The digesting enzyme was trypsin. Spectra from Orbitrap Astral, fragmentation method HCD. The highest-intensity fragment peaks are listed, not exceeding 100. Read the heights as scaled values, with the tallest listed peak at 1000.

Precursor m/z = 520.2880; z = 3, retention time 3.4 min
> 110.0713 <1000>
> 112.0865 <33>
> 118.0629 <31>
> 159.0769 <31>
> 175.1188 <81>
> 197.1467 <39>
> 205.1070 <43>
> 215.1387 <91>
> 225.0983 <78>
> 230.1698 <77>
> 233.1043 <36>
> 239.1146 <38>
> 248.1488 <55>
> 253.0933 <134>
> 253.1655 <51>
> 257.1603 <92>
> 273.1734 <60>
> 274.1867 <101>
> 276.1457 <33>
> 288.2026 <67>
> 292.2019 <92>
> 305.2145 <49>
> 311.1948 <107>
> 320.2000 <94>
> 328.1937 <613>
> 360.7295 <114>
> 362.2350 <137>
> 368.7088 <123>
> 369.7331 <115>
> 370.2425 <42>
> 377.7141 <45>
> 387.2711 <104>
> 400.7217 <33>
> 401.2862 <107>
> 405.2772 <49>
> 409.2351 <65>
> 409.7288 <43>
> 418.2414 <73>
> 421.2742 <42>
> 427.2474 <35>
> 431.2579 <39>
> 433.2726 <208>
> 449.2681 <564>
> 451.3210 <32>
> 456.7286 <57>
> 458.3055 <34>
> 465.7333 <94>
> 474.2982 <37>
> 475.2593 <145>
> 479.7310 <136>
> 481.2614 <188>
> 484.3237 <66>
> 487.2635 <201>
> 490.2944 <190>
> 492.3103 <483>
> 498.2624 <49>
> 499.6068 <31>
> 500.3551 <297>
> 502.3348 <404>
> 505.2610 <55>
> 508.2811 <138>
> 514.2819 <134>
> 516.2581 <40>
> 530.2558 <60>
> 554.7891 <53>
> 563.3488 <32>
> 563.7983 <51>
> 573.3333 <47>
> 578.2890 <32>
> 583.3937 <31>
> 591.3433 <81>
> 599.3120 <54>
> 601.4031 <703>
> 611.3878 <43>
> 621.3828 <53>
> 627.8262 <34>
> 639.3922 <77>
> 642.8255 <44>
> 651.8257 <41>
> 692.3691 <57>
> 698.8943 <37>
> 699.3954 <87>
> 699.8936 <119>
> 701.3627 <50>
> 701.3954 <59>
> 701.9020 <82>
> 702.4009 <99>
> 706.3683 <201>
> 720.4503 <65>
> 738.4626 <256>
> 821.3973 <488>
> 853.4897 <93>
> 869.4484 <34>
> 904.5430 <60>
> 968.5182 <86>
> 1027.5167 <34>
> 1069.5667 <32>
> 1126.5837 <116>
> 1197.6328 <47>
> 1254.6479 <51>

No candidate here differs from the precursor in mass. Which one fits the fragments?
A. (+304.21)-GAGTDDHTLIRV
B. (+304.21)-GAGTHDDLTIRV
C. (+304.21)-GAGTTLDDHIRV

Answer: A

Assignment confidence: secure
Explained peaks: 110.0713 (immonium H) | 112.0865 (immonium R-NH3) | 159.0769 (GT internal) | 215.1387 (TL internal) | 225.0983 (DH-CO internal) | 239.1146 (HT internal) | 253.0933 (DH internal) | 257.1603 (y2-NH3) | 274.1867 (y2) | 292.2019 (y5-H2O^2) | 305.2145 (cleaved tag) | 360.7295 (y6-H2O^2) | 362.2350 (b1) | 369.7331 (y6^2) | 370.2425 (y3-NH3) | 387.2711 (y3) | 405.2772 (a2) | 418.2414 (y7-H2O^2) | 427.2474 (y7^2) | 433.2726 (b2) | 479.7310 (b7^2) | 484.3237 (TLIR internal) | 490.2944 (b3) | 500.3551 (y4) | 514.2819 (prec-H2O^3) | 530.2558 (b8^2) | 554.7891 (y10-H2O^2) | 563.3488 (a4) | 563.7983 (y10^2) | 573.3333 (b4-H2O) | 583.3937 (y5-H2O) | 591.3433 (b4) | 599.3120 (y11^2) | 601.4031 (y5) | 706.3683 (b5) | 720.4503 (y6-H2O) | 738.4626 (y6) | 821.3973 (b6) | 853.4897 (y7) | 968.5182 (y8) | 1069.5667 (y9) | 1126.5837 (y10) | 1197.6328 (y11)